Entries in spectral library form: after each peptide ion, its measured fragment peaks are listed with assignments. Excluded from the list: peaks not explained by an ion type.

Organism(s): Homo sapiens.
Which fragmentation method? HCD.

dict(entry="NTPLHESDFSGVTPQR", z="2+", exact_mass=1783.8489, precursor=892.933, peakList=[(110.0715,53.9,"imm(H)"),(175.1194,20.4,"y(1)+"),(400.2313,52.6,"y(3)+"),(501.2721,21.0,"y(4)+"),(657.3708,25.2,"y(6)+"),(744.4057,30.2,"y(7)+"),(785.3920,64.2,"y(14)++"),(883.9293,21.6,"parent-H2O++"),(1093.5244,100.0,"y(10)+"),(1222.5710,79.7,"y(11)+")])
Assignment confidence: 0.99

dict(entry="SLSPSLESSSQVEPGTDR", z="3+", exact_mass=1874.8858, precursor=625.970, peakList=[(155.0821,1.8,"internal-PG"),(158.0926,1.7,"y(1)-NH3+"),(173.1290,34.1,"a(2)+"),(175.1197,15.9,"y(1)+"),(183.1127,1.7,"b(2)-H2O+"),(201.1241,21.0,"b(2)+"),(216.0984,5.4,"y(4)-NH3++"),(229.1184,2.2,"internal-VE"),(273.1386,19.3,"y(5)++"),(288.1566,5.6,"b(3)+"),(290.1451,1.7,"y(2)+"),(367.2021,1.9,"b(4)-H2O+"),(391.1964,1.9,"y(3)+"),(448.2170,12.0,"y(4)+"),(527.2581,5.3,"y(5)-H2O+"),(528.2434,5.1,"y(5)-NH3+"),(545.2693,100.0,"y(5)+"),(601.2817,1.7,"internal-PSLESS"),(656.3026,7.2,"y(6)-H2O+"),(674.3143,20.9,"y(6)+"),(696.3610,2.5,"b(7)-H2O+"),(773.3833,17.4,"y(7)+"),(870.4268,2.2,"b(9)-H2O+"),(988.4724,1.9,"y(9)+")])
Assignment confidence: 0.99

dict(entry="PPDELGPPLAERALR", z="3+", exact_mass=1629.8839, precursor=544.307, peakList=[(158.0946,14.0,"y(1)-NH3+"),(175.1214,67.5,"y(1)+"),(288.2061,9.5,"y(2)+"),(300.1588,12.1,"internal-ELG"),(310.1442,15.8,"b(3)+"),(342.1349,46.0,"internal-PDE"),(439.1876,20.2,"b(4)+"),(455.2202,12.2,"internal-PDEL"),(511.8173,39.4,"y(9)++"),(540.3267,65.5,"y(10)++"),(596.8713,43.5,"y(11)++"),(661.3920,52.5,"y(12)++"),(698.4063,14.4,"y(6)-NH3+"),(718.9083,61.3,"y(13)++"),(767.4346,100.0,"y(14)++"),(908.5432,23.9,"y(8)-NH3+")])
Assignment confidence: 0.99